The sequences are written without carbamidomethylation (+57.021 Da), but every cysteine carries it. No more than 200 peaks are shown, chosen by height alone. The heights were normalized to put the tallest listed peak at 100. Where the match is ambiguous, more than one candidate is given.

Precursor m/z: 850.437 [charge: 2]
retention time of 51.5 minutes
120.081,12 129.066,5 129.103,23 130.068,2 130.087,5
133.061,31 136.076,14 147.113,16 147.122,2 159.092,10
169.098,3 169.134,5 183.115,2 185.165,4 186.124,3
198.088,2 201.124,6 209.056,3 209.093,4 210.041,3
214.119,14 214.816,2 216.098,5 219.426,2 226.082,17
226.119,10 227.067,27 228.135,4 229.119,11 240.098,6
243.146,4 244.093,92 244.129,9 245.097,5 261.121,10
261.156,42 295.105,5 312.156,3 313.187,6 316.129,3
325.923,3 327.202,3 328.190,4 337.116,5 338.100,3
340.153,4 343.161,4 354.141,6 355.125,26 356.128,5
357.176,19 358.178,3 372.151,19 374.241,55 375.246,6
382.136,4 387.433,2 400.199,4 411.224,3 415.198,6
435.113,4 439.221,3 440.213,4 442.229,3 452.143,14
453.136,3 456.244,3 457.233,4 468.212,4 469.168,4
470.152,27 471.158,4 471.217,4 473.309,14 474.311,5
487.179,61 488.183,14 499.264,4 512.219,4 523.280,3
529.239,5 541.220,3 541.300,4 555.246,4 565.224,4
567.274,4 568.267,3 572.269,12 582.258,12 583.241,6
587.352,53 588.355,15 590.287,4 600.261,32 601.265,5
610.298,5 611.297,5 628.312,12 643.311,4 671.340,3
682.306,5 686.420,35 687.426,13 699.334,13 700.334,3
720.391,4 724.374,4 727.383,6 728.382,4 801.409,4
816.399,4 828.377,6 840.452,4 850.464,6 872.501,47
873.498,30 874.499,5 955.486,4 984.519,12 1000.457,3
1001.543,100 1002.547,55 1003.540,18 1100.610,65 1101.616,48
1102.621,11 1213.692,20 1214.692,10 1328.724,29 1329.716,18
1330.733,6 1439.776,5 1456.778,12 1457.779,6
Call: DQQDLVEWVNVLNK
ID confidence: secure
Runners-up: nothing close
Modifications: none; Formula: C75H118N20O25; Calculated mass: 1698.8577 Da; From protein: Pleckstrin homology domain-containing family A member 1 (PLEKHA1, Q9HB21); Location: 96-109; Species: Homo sapiens; Order not shown by the fragments: D1-Q2
Interpreted peaks: y1-18 129.103 | y1-17 130.087 | y1 147.113 | imm(W) 159.092 | internal VN-28 186.124 | internal DL-28 201.124 | internal VN 214.119 | a2 216.098 | b2-18 226.082 | b2-17 227.067 | internal LN 228.135 | internal DL 229.119 | y2-18 243.146 | b2 244.093 | y2-17 244.129 | b2 iso1 245.097 | y2 261.156 | internal VNV 313.187 | internal EW 316.129 | internal NVL 327.202 | internal DLV 328.190 | b3-18 354.141 | b3-17 355.125 | b3-17 iso1 356.128 | internal QDL 357.176 | internal QDL iso1 358.178 | b3 372.151 | y3 374.241 | y3 iso1 375.246 | internal WVN 400.199 | internal VEW 415.198 | internal QDLV 456.244 | internal DLVE 457.233 | b4-18 469.168 | b4-17 470.152 | b4-17 iso1 471.158 | y4 473.309 | y4 iso1 474.311 | b4 487.179 | b4 iso1 488.183 | internal WVNV 499.264 | internal EWVN 529.239 | a5 572.269 | b5-18 582.258 | b5-17 583.241 | y5 587.352 | y5 iso1 588.355 | b5 600.261 | b5 iso1 601.265 | a6 671.340 | b6-17 682.306 | y6 686.420 | y6 iso1 687.426 | b6 699.334 | b6 iso1 700.334 | b7 828.377 | y7 872.501 | y7 iso1 873.498 | y7 iso2 874.499 | y8-17 984.519 | y8 1001.543 | y8 iso1 1002.547 | y9 1100.610 | y9 iso1 1101.616 | y9 iso2 1102.621 | y10 1213.692 | y10 iso1 1214.692 | y11 1328.724 | y11 iso1 1329.716 | y12 1456.778 | y12 iso1 1457.779

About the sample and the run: The sample analysed here came from Homo sapiens. The experiment used HCD for fragmentation.